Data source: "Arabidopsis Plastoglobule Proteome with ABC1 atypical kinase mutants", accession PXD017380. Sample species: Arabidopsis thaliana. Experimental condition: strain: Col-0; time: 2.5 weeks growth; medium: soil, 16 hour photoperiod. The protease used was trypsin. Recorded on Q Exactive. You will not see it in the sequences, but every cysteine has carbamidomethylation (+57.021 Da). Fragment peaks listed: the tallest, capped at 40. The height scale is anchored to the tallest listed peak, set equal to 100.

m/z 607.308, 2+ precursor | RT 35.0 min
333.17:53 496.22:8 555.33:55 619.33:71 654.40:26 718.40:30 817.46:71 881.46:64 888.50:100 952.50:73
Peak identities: 619.33 (y(5)) | 718.40 (y(6)) | 881.46 (y(7)) | 952.50 (y(8)) | 496.22 (b(4)) | 555.33 (y(5)-CH4SO) | 654.40 (y(6)-CH4SO) | 817.46 (y(7)-CH4SO) | 888.50 (y(8)-CH4SO)
Best candidate: NFAYVPM[Oxidation]LSR
Reliability: 0.90
Chemical formula: C55H84N14O15S
Calculated monoisotopic mass: 1212.5961 Da
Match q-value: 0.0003
Precursor neutral mass: 1212.601 Da